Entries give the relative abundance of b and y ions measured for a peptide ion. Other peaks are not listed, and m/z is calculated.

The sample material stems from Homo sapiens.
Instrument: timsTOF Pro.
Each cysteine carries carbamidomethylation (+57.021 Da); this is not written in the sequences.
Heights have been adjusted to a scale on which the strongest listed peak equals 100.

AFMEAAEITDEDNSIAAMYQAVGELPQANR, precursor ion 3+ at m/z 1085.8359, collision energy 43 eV
350.1533 56% "b3"
479.1959 87% "b4"
585.3104 100% "y5"
621.2701 88% "b6"
698.3944 99% "y6"
750.3127 82% "b7"
827.4370 74% "y7"
863.3968 60% "b8"
884.4584 60% "y8"
964.4445 65% "b9"
983.5269 55% "y9"
1054.5640 32% "y10"
1182.6226 54% "y11"

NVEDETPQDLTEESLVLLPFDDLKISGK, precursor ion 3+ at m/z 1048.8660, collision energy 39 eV
214.1186 59% "b2"
343.1612 56% "b3"
458.1881 69% "b4"
560.3058 7% "y10(2+)"
587.2308 69% "b5"
673.3900 43% "y12(2+)"
688.2784 53% "b6"
760.4564 44% "y7"
785.3312 49% "b7"
887.5035 50% "y16(2+)"
1119.6045 100% "y10"
1229.1598 63% "y22(2+)"
1401.7184 96% "y25(2+)"
1466.2397 37% "y26(2+)"

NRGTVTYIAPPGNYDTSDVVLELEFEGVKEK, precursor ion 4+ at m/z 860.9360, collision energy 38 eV
488.7642 68% "b9(2+)"
560.3402 17% "y5"
629.3365 20% "b6"
792.3999 46% "b7"
905.4839 36% "b8"
965.4938 47% "y8"
976.5211 38% "b9"
1078.5779 7% "y9"
1207.6205 26% "y10"
1233.1078 100% "y22(2+)"
1268.6263 35% "y23(2+)"

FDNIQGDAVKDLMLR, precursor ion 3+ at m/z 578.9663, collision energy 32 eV
419.2435 74% "y3"
559.3054 47% "y10(2+)"
647.3545 100% "y5"
679.8766 56% "y12(2+)"
736.8981 66% "y13(2+)"
775.4495 43% "y6"
794.4116 77% "y14(2+)"
861.3737 35% "b8"
874.5179 34% "y7"
1117.6034 37% "y10"
1245.6620 45% "y11"

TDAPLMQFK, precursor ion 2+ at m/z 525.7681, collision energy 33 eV
422.2398 100% "y3"
553.2803 88% "y4"
666.3643 36% "y5"
763.4171 70% "y6"
834.4542 28% "y7"